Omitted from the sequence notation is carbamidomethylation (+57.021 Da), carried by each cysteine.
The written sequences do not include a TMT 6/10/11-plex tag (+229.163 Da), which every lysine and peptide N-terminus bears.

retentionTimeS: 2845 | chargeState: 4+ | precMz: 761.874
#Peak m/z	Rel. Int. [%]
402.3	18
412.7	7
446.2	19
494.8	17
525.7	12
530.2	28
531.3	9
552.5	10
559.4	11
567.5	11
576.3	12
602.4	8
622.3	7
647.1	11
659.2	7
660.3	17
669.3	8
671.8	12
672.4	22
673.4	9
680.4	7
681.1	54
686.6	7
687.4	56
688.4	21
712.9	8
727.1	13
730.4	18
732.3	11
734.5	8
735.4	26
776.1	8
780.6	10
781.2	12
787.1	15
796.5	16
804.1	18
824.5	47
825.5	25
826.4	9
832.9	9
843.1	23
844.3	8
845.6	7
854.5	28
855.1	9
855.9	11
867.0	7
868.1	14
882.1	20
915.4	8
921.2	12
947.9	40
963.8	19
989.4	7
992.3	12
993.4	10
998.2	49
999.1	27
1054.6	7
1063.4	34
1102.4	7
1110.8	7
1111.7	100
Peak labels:
- y4, 402.3
- y7++, 494.8
- y8++, 552.5
- y10++, 681.1
- y12++, 804.1
- y13++, 854.5
- y14++, 947.9
- y15++, 998.2
- b2, 446.2
- b3, 559.4
- b4, 687.4
- b5, 824.5
- b5++, 412.7
- b8++, 576.3
- b12++, 843.1
- y13-H2O++, 845.6
- b4 iso1, 688.4
- b5 iso1, 825.5
Peptide: TDLQHPETWTMDQEDKNDVAGR
Probability correct: 0.99
Mods: only the fixed ones
Calculated monoisotopic mass: 3043.4711 Da
Backbone bonds with an ion: 12 of 21
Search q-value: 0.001
Precursor neutral mass: 3043.467 Da
Order not fixed by the main ion series: T1-D2, P6-E7, M11-D12, Q13-E14, K16-D18, V19-R22

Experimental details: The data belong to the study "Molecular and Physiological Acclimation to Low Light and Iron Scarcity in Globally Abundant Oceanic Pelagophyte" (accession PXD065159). organism=Pelagomonas calceolata. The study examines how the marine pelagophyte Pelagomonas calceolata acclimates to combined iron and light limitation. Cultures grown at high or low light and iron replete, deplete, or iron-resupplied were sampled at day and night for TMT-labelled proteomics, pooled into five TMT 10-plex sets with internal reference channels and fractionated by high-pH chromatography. Conditions of this sample: strain: CCMP1756; material: cells; medium: Aquil synthetic seawater; mixed conditions: iron replete, deplete and resupply at high and low light, day and night, plus pooled reference; fraction: 3. Protease: trypsin. Instrument: LTQ Orbitrap Velos (fragmentation by CID). Fragments were measured at unit resolution, so match them within 0.5 m/z.